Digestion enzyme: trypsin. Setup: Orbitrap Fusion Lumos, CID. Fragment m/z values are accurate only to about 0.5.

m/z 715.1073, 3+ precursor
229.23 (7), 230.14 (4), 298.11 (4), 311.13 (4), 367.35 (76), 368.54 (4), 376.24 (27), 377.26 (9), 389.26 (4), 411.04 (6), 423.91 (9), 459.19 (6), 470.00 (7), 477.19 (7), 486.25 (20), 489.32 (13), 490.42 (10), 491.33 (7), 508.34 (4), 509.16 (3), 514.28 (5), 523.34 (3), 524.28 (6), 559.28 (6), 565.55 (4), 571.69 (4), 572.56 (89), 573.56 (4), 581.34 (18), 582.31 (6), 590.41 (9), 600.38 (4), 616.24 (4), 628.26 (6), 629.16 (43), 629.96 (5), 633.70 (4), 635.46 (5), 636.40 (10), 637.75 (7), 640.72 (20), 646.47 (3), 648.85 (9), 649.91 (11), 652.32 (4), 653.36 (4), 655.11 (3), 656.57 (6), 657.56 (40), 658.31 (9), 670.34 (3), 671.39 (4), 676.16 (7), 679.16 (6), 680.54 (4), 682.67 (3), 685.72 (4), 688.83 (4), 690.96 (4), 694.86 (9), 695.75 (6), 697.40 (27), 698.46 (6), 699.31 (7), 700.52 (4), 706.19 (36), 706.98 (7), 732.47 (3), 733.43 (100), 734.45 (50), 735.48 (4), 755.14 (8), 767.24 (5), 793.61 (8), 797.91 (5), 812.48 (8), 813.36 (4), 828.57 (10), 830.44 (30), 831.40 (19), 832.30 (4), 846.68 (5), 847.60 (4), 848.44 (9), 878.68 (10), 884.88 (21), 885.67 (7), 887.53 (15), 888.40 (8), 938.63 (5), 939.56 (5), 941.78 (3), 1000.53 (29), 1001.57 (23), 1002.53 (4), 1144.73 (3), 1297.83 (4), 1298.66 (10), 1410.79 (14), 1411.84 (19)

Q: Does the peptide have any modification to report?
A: Yes, a TMT 6/10/11-plex tag on K19.

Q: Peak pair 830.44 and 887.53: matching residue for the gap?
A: A difference of 57.09 is observed; it matches glycine (G), residue mass 57.02.

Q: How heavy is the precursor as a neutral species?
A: The m/z less the proton mass (1.00728), all multiplied by 3, is 2142.300 Da.

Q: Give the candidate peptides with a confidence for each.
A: AFAVVASALGIPSLLPFLK[TMT6plex]
Match confidence: confident

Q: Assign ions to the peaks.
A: 376.24 [y1] | 489.32 [y2] | 636.40 [y3] | 733.43 [y4] | 367.35 [y4²⁺] | 423.91 [y5²⁺] | 572.56 [y8²⁺] | 629.16 [y9²⁺] | 657.56 [y10²⁺] | 389.26 [b4] | 559.28 [b6] | 830.44 [b9] | 887.53 [b10] | 1000.53 [b11] | 1297.83 [b14] | 1410.79 [b15] | 706.19 [b15²⁺] | 884.88 [b18²⁺] | 628.26 [b7-H2O] | 699.31 [b8-H2O] | 812.48 [b9-H2O] | 697.40 [b15-H2O²⁺ or b15-NH3²⁺] | 828.57 [y14²⁺ or y5-H2O] | 377.26 [y1 isotope] | 734.45 [y4 isotope] | 813.36 [b9-H2O isotope] | 831.40 [b9 isotope] | 888.40 [b10 isotope] | 1001.57 [b11 isotope]

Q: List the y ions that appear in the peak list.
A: y1, y2, y3, y4, y5, y8, y9 and y10.